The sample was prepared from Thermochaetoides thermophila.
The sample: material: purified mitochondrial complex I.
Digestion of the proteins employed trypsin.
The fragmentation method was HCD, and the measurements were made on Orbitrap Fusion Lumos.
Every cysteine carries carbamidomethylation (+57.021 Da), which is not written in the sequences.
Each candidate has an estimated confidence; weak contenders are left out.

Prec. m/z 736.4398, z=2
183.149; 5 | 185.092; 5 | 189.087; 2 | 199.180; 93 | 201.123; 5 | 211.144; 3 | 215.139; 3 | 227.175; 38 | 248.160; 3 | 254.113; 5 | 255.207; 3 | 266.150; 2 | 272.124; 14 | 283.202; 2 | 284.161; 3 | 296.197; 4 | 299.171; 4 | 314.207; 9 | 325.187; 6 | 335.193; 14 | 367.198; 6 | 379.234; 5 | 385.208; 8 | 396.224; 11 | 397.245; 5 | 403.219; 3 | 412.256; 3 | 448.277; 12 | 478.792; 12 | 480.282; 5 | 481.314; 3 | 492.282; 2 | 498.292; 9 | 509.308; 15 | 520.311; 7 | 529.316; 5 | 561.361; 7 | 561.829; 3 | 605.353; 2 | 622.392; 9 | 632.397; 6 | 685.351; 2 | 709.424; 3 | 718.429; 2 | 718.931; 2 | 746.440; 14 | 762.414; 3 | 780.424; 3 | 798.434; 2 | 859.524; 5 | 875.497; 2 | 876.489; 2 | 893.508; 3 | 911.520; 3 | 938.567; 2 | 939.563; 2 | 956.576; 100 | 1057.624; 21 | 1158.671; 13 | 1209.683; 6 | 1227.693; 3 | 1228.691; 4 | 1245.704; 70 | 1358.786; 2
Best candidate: IISTTPINALISTK
Posterior probability: 99%
PTMs: none
Formula: C66H118N16O21
Precursor error: -0.5 ppm
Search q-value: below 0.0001
Source protein: Altered inheritance of mitochondria protein 24, mitochondrial (CTHT_0050020, G0SBE8)
Protein's organism: Chaetomium thermophilum
Measured neutral mass: 1470.865 Da
Order taken from the database: T13-K14
Ions assigned: 183.149 internal PI-CO, 189.087 internal ST, 199.180 a2, 201.123 internal IS, 211.144 internal PI, 227.175 b2, 248.160 y2, 296.197 b3-H2O, 299.171 internal INA, 314.207 b3, 325.187 internal PIN, 335.193 y3, 396.224 internal PINA, 397.245 b4-H2O, 403.219 internal ISTT, 412.256 internal INAL, 448.277 y4, 478.792 y9 2+, 498.292 b5-H2O, 509.308 internal PINAL, 520.311 y10-H2O 2+, 529.316 y10 2+, 561.361 y5, 622.392 internal PINALI, 632.397 y6, 746.440 y7, 859.524 y8, 893.508 b9-H2O, 911.520 b9, 938.567 y9-H2O, 939.563 y9-H2O isotope, 956.576 y9, 1057.624 y10, 1158.671 y11, 1227.693 y12-H2O, 1228.691 y12-H2O isotope, 1245.704 y12, 1358.786 y13